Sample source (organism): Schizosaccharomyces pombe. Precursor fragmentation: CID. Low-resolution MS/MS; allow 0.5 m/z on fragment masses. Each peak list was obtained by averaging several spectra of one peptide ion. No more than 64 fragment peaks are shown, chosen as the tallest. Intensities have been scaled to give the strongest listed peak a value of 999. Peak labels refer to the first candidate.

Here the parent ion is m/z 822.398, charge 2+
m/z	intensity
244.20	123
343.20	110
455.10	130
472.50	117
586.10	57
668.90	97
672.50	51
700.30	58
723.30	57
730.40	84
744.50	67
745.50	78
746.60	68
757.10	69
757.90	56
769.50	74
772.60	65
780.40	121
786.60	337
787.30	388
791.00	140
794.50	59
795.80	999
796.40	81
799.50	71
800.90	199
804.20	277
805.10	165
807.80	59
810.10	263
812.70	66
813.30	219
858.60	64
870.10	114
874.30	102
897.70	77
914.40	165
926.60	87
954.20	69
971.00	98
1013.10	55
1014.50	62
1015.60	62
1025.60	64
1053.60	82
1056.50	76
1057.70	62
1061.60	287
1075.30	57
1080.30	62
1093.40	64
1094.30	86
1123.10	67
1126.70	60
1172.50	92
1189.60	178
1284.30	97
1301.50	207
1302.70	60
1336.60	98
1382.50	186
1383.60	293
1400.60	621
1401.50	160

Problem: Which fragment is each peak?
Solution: 244.20: y2, 343.20: y3, 472.50: y4, 672.50: y6, 786.60: y7, 914.40: y8, 1061.60: y9, 1189.60: y10, 1336.60: y11, 668.90: y11(2+), 455.10: b3, 730.40: b5, 1172.50: b9, 1301.50: b10, 1400.60: b11, 769.50: y7-NH3, 1382.50: b11-H2O, 1383.60: b11-NH3, 813.30: precursor-H2O(2+), 1302.70: b10 isotope, 1401.50: b11 isotope

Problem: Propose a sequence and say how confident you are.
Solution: C[Carbamidomethyl]FFQFQNSLEVPK - 99%

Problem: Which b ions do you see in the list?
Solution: b3, b5, b9, b10 and b11.

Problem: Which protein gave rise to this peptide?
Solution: ATP-dependent RNA helicase mtr4 (mtr4, O14232), residues 656 to 668.

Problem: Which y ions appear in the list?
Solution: y2, y3, y4, y6, y7, y8, y9, y10 and y11.

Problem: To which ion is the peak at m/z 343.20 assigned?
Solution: The annotation at m/z 343.20 is y3, which stands for the last 3 residues (VPK), charge 1+.